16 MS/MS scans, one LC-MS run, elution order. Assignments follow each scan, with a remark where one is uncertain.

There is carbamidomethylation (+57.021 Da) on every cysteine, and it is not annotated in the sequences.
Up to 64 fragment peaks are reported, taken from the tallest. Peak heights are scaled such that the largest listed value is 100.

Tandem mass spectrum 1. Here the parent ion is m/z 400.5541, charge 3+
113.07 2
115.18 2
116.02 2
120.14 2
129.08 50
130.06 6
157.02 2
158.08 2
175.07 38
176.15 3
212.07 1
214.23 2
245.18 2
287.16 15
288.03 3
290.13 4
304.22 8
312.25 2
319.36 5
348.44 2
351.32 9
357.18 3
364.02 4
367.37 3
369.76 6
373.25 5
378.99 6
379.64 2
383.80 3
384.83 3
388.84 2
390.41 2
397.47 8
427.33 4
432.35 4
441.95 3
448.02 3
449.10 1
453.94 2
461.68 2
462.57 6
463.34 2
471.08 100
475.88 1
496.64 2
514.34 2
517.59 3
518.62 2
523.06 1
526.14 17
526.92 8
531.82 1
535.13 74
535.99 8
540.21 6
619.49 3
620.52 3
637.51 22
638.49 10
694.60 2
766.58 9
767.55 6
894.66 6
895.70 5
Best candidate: MKFRPLHDR
How sure: 99%
Neutral mass: 1198.640 Da
Stretches of unproven order: none
Annotation: [(175.07, "y1 +R"), (290.13, "y2 +D"), (427.33, "y3 +H"), (540.21, "y4 +L"), (637.51, "y5 +P"), (319.36, "y5 2+"), (397.47, "y6 2+ +R"), (471.08, "y7 2+ +F"), (535.13, "y8 2+ +K"), (351.32, "y8-NH3 3+ or y8-H2O 3+"), (526.14, "y8-H2O 2+ or y8-NH3 2+"), (638.49, "y5 13C")]

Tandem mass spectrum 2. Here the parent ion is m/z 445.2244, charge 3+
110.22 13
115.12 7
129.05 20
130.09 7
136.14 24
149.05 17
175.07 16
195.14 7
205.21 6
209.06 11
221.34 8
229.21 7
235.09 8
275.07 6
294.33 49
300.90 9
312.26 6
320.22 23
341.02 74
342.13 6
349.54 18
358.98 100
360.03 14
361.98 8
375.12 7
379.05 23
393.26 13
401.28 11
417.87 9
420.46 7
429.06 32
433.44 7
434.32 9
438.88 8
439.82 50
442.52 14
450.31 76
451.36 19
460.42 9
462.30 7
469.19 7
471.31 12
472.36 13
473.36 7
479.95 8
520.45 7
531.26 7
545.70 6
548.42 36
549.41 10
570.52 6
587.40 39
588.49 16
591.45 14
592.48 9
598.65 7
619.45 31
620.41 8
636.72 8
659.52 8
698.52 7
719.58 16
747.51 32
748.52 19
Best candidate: RYPMAQHGFAR
How sure: 99%
Neutral mass: 1332.651 Da
Stretches of unproven order: R1-Y2, P3-M4, F9-A10
Annotation: [(175.07, "y1 +R"), (393.26, "y3 +FA"), (450.31, "y4 +G"), (587.40, "y5 +H"), (294.33, "y5 2+"), (320.22, "b2 +RY"), (548.42, "b4 +PM"), (619.45, "b5 +A"), (747.51, "b6 +Q"), (471.31, "b8 2+ +HG"), (229.21, "y2-NH3"), (531.26, "b4-NH3"), (110.22, "imm(H)"), (136.14, "imm(Y)"), (451.36, "y4 13C"), (549.41, "b4 13C"), (588.49, "y5 13C"), (620.41, "b5 13C"), (748.52, "b6 13C")]

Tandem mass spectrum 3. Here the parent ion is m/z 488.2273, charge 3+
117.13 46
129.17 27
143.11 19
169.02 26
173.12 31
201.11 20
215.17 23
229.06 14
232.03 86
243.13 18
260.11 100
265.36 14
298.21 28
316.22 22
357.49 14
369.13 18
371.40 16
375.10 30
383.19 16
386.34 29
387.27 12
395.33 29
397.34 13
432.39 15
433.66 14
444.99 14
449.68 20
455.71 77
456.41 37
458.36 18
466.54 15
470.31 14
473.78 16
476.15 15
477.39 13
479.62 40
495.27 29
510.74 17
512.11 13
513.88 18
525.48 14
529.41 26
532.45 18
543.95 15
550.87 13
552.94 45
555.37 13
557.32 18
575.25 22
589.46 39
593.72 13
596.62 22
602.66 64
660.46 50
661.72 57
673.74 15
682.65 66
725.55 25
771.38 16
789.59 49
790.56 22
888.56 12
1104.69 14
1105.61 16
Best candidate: VCVDTVEAGHM[Oxidation]TK
How sure: 99%
Organism: Methylorubrum extorquens
Neutral mass: 1461.660 Da
Stretches of unproven order: H10-K13
Annotation: [(532.45, "y4"), (589.46, "y5 +G"), (660.46, "y6 +A"), (789.59, "y7 +E"), (888.56, "y8 +V"), (444.99, "y8 2+"), (495.27, "y9 2+ +T"), (1104.69, "y10 +D"), (552.94, "y10 2+"), (369.13, "y10 3+"), (602.66, "y11 2+ +V"), (682.65, "y12 2+ +C"), (260.11, "b2 +VC"), (575.25, "b5 +VDT"), (466.54, "b9 2+"), (129.17, "y1-H2O"), (456.41, "b4-H2O"), (557.32, "b5-H2O"), (395.33, "y3 or y7 2+"), (790.56, "y7 13C")]

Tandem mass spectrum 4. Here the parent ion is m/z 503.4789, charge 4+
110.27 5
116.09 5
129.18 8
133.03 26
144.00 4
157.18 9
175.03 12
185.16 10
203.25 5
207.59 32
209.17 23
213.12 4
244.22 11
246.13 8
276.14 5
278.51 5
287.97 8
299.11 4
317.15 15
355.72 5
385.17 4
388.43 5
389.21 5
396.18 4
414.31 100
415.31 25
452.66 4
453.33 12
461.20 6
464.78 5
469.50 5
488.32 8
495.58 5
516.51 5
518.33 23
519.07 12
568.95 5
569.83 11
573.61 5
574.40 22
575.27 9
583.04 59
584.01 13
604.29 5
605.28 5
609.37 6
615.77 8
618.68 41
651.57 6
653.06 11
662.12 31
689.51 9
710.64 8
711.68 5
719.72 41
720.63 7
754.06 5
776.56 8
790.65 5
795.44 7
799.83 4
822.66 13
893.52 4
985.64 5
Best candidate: HAEDTRPLDEASDCPAAR
How sure: 99%
Organism: Methylorubrum extorquens
Neutral mass: 2009.886 Da
Stretches of unproven order: H1-A2, E3-D4, T5-R6, P7-D9
Annotation: [(175.03, "y1 +R"), (246.13, "y2 +A"), (317.15, "y3 +A"), (414.31, "y4 +P"), (207.59, "y4 2+"), (574.40, "y5 +C"), (689.51, "y6 +D"), (776.56, "y7 +S"), (651.57, "y12 2+"), (209.17, "b2 +HA"), (453.33, "b4 +ED"), (355.72, "b6 2+ +TR"), (518.33, "b9 2+ +PLD"), (583.04, "b10 2+ +E"), (618.68, "b11 2+ +A"), (662.12, "b12 2+ +S"), (719.72, "b13 2+ +D"), (157.18, "y1-H2O"), (653.06, "b12-H2O 2+"), (710.64, "b13-H2O 2+ or b6"), (415.31, "y4 13C"), (575.27, "y5 13C")]

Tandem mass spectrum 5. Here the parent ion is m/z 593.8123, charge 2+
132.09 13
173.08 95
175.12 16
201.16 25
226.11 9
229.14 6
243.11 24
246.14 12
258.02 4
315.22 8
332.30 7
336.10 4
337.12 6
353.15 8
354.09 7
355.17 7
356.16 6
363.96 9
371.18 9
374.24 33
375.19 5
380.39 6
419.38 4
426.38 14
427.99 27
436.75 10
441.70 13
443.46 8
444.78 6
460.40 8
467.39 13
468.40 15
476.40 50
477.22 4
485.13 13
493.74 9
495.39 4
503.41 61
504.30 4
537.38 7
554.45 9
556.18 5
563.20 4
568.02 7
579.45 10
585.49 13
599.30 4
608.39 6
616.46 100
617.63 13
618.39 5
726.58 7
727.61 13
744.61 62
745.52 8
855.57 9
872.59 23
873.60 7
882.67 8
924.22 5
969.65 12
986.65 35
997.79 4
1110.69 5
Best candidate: SLNQQLEQAR
How sure: 99%
Neutral mass: 1185.610 Da
Stretches of unproven order: S1-L2
Annotation: [(175.12, "y1 +R"), (246.14, "y2 +A"), (374.24, "y3 +Q"), (503.41, "y4 +E"), (616.46, "y5 +L"), (744.61, "y6 +Q"), (872.59, "y7 +Q"), (436.75, "y7 2+"), (986.65, "y8 +N"), (493.74, "y8 2+"), (201.16, "b2 +SL"), (315.22, "b3 +N"), (443.46, "b4 +Q"), (229.14, "y2-NH3"), (599.30, "y5-NH3"), (726.58, "y6-H2O"), (363.96, "y6-H2O 2+"), (855.57, "y7-NH3"), (427.99, "y7-H2O 2+"), (969.65, "y8-NH3"), (426.38, "b4-NH3"), (554.45, "b5-NH3"), (173.08, "a2"), (375.19, "y3 13C"), (504.30, "y4 13C"), (617.63, "y5 13C"), (745.52, "y6 13C"), (873.60, "y7 13C")]

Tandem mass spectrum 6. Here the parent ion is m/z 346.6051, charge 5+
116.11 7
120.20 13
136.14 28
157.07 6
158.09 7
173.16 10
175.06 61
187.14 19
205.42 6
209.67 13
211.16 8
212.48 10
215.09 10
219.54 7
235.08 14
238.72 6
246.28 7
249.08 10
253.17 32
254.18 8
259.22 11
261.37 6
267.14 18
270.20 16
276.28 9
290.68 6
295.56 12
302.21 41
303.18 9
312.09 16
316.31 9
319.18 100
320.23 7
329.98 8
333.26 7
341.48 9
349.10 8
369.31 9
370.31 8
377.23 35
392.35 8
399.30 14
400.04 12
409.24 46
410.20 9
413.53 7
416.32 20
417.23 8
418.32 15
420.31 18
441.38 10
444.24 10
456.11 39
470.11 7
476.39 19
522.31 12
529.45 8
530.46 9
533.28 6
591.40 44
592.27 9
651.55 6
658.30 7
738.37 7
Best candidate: IRVTAVRNPAELPHR
How sure: 99%
Neutral mass: 1727.989 Da
Stretches of unproven order: I1-R2, T4-N8, P9-E11
Annotation: [(175.06, "y1 +R"), (312.09, "y2 +H"), (409.24, "y3 +P"), (522.31, "y4 +L"), (270.20, "b2 +IR"), (369.31, "b3 +V"), (456.11, "b8 2+"), (158.09, "y1-NH3"), (253.17, "b2-NH3")]

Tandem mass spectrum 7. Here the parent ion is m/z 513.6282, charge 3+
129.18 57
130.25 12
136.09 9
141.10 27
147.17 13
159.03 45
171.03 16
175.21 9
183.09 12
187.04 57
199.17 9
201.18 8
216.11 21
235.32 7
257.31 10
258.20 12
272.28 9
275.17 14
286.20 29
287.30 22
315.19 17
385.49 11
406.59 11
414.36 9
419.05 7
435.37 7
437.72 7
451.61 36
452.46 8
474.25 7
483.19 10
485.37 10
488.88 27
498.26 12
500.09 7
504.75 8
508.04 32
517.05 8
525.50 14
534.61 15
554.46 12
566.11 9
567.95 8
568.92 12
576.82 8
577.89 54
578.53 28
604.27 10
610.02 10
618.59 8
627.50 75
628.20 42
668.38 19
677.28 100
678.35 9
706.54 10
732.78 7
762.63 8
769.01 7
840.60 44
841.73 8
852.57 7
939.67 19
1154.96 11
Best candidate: GEVVSKVWEHIKK
How sure: 99%
Organism: Methylorubrum extorquens
Neutral mass: 1537.863 Da
Stretches of unproven order: G1-E2, W8-E9, H10-I11
Annotation: [(147.17, "y1 +K"), (275.17, "y2 +K"), (525.50, "y4 +HI"), (840.60, "y6 +WE"), (939.67, "y7 +V"), (534.61, "y8 2+ +K"), (577.89, "y9 2+ +S"), (627.50, "y10 2+ +V"), (419.05, "y10 3+"), (677.28, "y11 2+ +V"), (451.61, "y11 3+"), (187.04, "b2 +GE"), (286.20, "b3 +V"), (129.18, "y1-H2O"), (257.31, "y2-H2O"), (618.59, "y10-H2O 2+"), (258.20, "a3 or y2-NH3"), (841.73, "y6 13C")]

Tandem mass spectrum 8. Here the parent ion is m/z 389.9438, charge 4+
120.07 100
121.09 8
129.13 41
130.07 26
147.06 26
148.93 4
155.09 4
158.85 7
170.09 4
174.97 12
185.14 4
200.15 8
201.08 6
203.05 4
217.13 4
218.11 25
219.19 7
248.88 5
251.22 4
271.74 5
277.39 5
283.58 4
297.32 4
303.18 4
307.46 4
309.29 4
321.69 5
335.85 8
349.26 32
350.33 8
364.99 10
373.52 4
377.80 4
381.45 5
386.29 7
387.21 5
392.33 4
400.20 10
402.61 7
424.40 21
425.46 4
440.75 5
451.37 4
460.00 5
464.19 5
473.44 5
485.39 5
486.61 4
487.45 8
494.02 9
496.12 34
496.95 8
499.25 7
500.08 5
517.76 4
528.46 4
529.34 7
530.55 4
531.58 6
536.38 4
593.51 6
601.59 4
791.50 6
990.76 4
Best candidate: AKDREQFDAFMAK
How sure: 99%
Neutral mass: 1555.746 Da
Stretches of unproven order: A1-Q6, F7-F10
Annotation: [(147.06, "y1 +K"), (218.11, "y2 +A"), (349.26, "y3 +M"), (174.97, "y3 2+"), (364.99, "b6 2+"), (129.13, "y1-H2O"), (120.07, "imm(F)"), (350.33, "y3 13C")]

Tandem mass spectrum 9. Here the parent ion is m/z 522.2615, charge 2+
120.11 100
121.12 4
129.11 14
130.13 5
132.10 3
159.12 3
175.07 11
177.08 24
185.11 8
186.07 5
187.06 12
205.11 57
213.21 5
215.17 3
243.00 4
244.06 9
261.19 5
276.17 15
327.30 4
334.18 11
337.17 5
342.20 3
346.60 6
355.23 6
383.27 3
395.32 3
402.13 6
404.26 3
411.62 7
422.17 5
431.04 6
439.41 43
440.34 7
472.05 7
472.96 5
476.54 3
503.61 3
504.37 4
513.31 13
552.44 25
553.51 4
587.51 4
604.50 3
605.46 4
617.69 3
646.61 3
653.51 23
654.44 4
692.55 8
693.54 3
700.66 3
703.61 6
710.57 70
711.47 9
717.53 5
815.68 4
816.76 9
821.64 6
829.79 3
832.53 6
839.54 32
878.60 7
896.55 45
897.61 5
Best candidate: FGEGTLYTR
How sure: 99%
Neutral mass: 1042.508 Da
Stretches of unproven order: none
Annotation: [(175.07, "y1 +R"), (276.17, "y2 +T"), (439.41, "y3 +Y"), (552.44, "y4 +L"), (653.51, "y5 +T"), (710.57, "y6 +G"), (839.54, "y7 +E"), (896.55, "y8 +G"), (205.11, "b2 +FG"), (334.18, "b3 +E"), (605.46, "b6 +GTL"), (692.55, "y6-H2O"), (821.64, "y7-H2O"), (878.60, "y8-H2O"), (187.06, "b2-H2O"), (587.51, "b6-H2O"), (177.08, "a2"), (513.31, "p-H2O 2+"), (440.34, "y3 13C"), (553.51, "y4 13C"), (654.44, "y5 13C"), (711.47, "y6 13C"), (897.61, "y8 13C")]

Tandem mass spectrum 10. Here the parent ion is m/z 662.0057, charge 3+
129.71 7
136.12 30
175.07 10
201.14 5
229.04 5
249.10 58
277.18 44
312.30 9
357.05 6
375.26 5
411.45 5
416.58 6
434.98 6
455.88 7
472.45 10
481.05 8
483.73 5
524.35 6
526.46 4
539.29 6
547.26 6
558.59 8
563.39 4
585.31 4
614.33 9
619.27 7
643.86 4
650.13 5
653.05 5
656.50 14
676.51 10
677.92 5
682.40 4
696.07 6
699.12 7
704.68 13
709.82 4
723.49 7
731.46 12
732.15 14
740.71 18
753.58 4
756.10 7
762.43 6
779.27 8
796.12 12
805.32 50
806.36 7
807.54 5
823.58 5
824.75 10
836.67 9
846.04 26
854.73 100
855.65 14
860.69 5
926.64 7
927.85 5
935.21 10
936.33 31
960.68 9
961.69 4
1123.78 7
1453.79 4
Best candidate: LYVEQDIYHNGQLVHR
How sure: 99%
Organism: Methylorubrum extorquens
Neutral mass: 1982.995 Da
Stretches of unproven order: D6-I7, N10-Q12
Annotation: [(175.07, "y1 +R"), (312.30, "y2 +H"), (411.45, "y3 +V"), (524.35, "y4 +L"), (823.58, "y7 +NGQ"), (960.68, "y8 +H"), (481.05, "y8 2+"), (1123.78, "y9 +Y"), (676.51, "y11 2+ +DI"), (740.71, "y12 2+ +Q"), (805.32, "y13 2+ +E"), (854.73, "y14 2+ +V"), (936.33, "y15 2+ +Y"), (277.18, "b2 +LY"), (796.12, "y13-H2O 2+"), (779.27, "b13-NH3 2+"), (249.10, "a2"), (656.50, "p-H2O 3+"), (136.12, "imm(Y)"), (961.69, "y8 13C")]

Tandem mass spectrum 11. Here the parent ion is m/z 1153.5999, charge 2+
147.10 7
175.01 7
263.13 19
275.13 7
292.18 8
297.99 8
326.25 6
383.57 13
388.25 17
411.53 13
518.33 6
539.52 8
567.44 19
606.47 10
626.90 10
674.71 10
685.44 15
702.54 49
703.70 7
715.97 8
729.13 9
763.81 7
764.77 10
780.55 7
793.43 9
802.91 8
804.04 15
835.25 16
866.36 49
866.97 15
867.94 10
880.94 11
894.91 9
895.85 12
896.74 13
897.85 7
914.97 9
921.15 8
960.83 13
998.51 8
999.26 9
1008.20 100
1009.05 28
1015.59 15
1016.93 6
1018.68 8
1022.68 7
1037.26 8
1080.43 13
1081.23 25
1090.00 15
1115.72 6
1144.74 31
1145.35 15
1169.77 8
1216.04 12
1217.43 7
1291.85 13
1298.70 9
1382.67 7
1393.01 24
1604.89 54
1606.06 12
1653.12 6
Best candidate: YKPEAIPDTPADKLYSEGLAK
How sure: 99%
Organism: Methylorubrum extorquens
Neutral mass: 2305.185 Da
Stretches of unproven order: Y1-K2, P3-E4, A5-I6, P7-D8, P10-D12, K13-E17, G18-A20
Annotation: [(147.10, "y1 +K"), (388.25, "y4 +GLA"), (1291.85, "y12"), (1393.01, "y13 +T"), (1604.89, "y15 +PD"), (802.91, "y15 2+"), (1008.20, "y19 2+"), (292.18, "b2 +YK"), (518.33, "b4 +PE"), (702.54, "b6 +AI"), (1015.59, "b9 +PDT"), (1298.70, "b12 +PAD"), (999.26, "y19-H2O 2+"), (275.13, "b2-NH3"), (685.44, "b6-NH3"), (896.74, "b8-H2O"), (998.51, "b9-NH3"), (1144.74, "p-H2O 2+"), (703.70, "b6 13C"), (897.85, "b8-H2O 13C"), (1606.06, "y15 13C")]

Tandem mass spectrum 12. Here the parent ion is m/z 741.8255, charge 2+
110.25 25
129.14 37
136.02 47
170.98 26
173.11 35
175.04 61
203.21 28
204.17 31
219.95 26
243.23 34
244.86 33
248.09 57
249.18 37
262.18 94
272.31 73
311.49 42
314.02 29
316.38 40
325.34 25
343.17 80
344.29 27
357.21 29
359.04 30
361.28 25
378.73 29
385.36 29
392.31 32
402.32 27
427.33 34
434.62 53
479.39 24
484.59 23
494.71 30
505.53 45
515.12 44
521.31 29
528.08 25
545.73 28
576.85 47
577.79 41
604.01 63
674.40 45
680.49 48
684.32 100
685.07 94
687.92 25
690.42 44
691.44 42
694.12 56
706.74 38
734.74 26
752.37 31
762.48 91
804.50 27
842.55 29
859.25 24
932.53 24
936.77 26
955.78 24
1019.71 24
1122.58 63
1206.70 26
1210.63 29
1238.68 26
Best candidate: CSICSLAWAGDSR
How sure: 99%
Organism: Methylorubrum extorquens
Neutral mass: 1481.636 Da
Stretches of unproven order: C1-S2, S5-L6, A9-D11
Annotation: [(175.04, "y1 +R"), (262.18, "y2 +S"), (505.53, "y5 +AGD"), (691.44, "y6 +W"), (762.48, "y7 +A"), (1122.58, "y10 +CSL"), (248.09, "b2 +CS"), (361.28, "b3 +I"), (521.31, "b4 +C"), (343.17, "b3-H2O")]

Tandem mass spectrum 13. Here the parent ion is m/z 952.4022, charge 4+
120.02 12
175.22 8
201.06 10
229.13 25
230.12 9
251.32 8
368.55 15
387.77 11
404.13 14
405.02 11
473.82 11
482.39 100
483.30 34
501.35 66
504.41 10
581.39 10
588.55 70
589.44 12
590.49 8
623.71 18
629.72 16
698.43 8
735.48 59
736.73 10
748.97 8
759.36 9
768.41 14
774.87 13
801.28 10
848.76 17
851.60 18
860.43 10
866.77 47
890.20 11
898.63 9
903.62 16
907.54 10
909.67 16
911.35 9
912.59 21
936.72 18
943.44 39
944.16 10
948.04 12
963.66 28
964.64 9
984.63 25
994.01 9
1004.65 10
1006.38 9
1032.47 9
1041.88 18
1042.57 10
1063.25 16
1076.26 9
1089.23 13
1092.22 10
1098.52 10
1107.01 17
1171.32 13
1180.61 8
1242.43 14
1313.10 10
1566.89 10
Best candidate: WKVGDEVIVHCNQDDGDDEECNGGDPMFSPTQR
How sure: 90%
Organism: Methylorubrum extorquens
Neutral mass: 3805.580 Da
Stretches of unproven order: W1-D15, G16-D17, C21-D25, T31-Q32
Annotation: [(175.22, "y1 +R"), (404.13, "y3 +TQ"), (501.35, "y4 +P"), (251.32, "y4 2+"), (588.55, "y5 +S"), (735.48, "y6 +F"), (368.55, "y6 2+"), (866.77, "y7 +M"), (963.66, "y8 +P"), (482.39, "y8 2+"), (1006.38, "y18 2+"), (898.63, "b15 2+"), (984.63, "b17 2+ +GD"), (1041.88, "b18 2+ +D"), (1171.32, "b20 2+ +EE"), (698.43, "b6-NH3"), (909.67, "b8-H2O"), (948.04, "p-H2O 4+"), (120.02, "imm(F)"), (589.44, "y5 13C"), (964.64, "y8 13C")]

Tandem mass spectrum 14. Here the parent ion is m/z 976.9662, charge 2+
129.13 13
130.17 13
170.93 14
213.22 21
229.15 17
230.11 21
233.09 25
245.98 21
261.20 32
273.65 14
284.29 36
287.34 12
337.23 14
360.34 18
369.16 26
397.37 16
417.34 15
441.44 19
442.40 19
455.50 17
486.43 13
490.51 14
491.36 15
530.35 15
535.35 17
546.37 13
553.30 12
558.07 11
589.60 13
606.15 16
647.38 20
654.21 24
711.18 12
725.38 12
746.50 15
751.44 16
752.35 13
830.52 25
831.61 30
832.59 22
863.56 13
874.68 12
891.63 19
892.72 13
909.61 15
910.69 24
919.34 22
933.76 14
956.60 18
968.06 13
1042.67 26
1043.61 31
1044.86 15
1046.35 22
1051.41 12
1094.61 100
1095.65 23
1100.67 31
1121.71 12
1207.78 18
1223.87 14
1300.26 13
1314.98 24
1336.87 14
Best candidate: FLVEGAELPEDAESYQR
How sure: 99%
Neutral mass: 1951.918 Da
Stretches of unproven order: F1-L2, E4-G5, E10-E13, S14-R17
Annotation: [(553.30, "y4"), (1094.61, "y9"), (1207.78, "y10 +L"), (1336.87, "y11 +E"), (261.20, "b2 +FL"), (360.34, "b3 +V"), (546.37, "b5 +EG"), (746.50, "b7 +AE"), (956.60, "b9 +LP"), (535.35, "y4-H2O"), (233.09, "a2"), (968.06, "p-H2O 2+"), (1095.65, "y9 13C")]

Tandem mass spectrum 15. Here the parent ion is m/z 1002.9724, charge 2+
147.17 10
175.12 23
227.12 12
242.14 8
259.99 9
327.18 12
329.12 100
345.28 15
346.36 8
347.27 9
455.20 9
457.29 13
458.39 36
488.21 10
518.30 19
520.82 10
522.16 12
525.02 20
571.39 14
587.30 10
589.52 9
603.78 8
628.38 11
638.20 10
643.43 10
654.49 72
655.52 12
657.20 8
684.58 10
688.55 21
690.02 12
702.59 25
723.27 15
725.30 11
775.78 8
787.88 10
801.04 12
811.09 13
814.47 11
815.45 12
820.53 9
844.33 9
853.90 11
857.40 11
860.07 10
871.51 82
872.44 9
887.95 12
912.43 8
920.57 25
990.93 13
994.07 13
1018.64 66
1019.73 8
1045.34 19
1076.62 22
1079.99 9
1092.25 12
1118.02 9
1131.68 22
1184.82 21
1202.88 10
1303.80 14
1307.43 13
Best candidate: GESAEDLTALFGCPVEPGR
How sure: 99%
Neutral mass: 2003.930 Da
Stretches of unproven order: G1-A4, E5-L7, T8-A9, P14-V15, E16-G18
Annotation: [(175.12, "y1 +R"), (458.39, "y4 +EPG"), (654.49, "y6 +PV"), (814.47, "y7 +C"), (871.51, "y8 +G"), (1018.64, "y9 +F"), (1131.68, "y10 +L"), (1303.80, "y12 +TA"), (345.28, "b4"), (327.18, "b4-H2O"), (571.39, "b6-H2O"), (994.07, "p-H2O 2+"), (655.52, "y6 13C"), (872.44, "y8 13C"), (1019.73, "y9 13C")]

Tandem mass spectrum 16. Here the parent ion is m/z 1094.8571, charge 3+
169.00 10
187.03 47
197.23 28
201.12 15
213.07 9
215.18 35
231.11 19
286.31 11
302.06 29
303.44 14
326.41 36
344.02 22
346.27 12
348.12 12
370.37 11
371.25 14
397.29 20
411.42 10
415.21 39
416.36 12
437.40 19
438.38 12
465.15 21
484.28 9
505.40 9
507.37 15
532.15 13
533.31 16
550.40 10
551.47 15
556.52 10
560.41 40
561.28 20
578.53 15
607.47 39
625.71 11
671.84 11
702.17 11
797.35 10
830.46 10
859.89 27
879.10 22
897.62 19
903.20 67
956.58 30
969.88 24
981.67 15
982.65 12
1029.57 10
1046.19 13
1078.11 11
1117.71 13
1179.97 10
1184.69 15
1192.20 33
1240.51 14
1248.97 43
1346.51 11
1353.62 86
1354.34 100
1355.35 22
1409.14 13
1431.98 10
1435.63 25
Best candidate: LTEAYPILSIEDGMSEDDWEGWKLLTDR
How sure: 60%
Alternative assignments: something else [40%]
Neutral mass: 3281.549 Da
Annotation: [(1117.71, "y9"), (969.88, "y16 2+"), (1353.62, "y23 2+"), (215.18, "b2 +LT"), (344.02, "b3 +E"), (415.21, "b4 +A"), (397.29, "b4-H2O"), (560.41, "b5-H2O"), (981.67, "b18-H2O 2+"), (187.03, "a2"), (416.36, "b4 13C")]

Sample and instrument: Taxonomy: Methylorubrum extorquens PA1. Sample details: strain: PA1; material: bacterial cells. The digestion used trypsin. MS2 spectra: HCD, acquired on Orbitrap Fusion. MS2 resolution: low (0.5 m/z tolerance).